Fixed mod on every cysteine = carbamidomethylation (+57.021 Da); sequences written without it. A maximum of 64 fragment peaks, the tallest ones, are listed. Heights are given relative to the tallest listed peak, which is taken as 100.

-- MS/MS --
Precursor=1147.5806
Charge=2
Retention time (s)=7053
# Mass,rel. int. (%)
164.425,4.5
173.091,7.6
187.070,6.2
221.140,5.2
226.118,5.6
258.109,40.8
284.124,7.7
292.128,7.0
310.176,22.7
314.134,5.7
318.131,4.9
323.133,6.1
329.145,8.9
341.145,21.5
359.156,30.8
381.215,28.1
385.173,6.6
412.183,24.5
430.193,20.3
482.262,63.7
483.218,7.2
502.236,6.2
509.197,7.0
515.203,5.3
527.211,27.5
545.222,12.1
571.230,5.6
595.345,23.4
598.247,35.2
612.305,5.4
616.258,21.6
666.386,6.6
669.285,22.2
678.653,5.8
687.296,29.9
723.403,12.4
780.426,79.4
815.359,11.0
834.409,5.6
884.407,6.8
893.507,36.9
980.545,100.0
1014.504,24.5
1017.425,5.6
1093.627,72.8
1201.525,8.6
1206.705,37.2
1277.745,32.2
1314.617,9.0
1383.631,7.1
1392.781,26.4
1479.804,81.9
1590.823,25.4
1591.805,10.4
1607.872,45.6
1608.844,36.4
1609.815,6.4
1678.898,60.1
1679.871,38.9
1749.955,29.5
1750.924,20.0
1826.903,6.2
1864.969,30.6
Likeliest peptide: GEATADAAQSDALLSLGGAITAYK 99%
Modified residues: none
Chemical formula: C98H160N26O37
Monoisotopic mass: 2293.1438 Da
Explained intensity: 82%
Bond coverage: 21 of 23
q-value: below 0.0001
Source protein: Iron uptake system component EfeO (efeO, Q8XAS6)
Location: 117-140
Protein's organism: Escherichia coli
Observed mass: 2293.147 Da
Peak labels: 173.091 = int AT, 187.070 = b2, 258.109 = b3, 310.176 = y2, 329.145 = int ADAA, 341.145 = b4-H2O, 359.156 = b4, 381.215 = y3, 412.183 = b5-H2O, 430.193 = b5, 482.262 = y4, 527.211 = b6-H2O, 545.222 = b6, 595.345 = y5, 598.247 = b7-H2O, 616.258 = b7, 666.386 = y6, 669.285 = b8-H2O, 687.296 = b8, 723.403 = y7, 780.426 = y8, 815.359 = b9, 893.507 = y9, 980.545 = y10, 1017.425 = b11, 1093.627 = y11, 1201.525 = b13, 1206.705 = y12, 1277.745 = y13, 1314.617 = b14, 1383.631 = b15-H2O, 1392.781 = y14, 1479.804 = y15, 1590.823 = y16-NH3, 1607.872 = y16, 1678.898 = y17, 1749.955 = y18, 1864.969 = y19

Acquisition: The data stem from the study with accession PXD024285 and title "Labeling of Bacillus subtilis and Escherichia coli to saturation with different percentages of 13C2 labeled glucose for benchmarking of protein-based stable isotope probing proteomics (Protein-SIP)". Organisms in this study: Escherichia coli and Bacillus subtilis subsp. subtilis 6051-HGW. Peptides were generated by digestion with trypsin. Instrument used: Q Exactive Plus. Fragmentation used: HCD.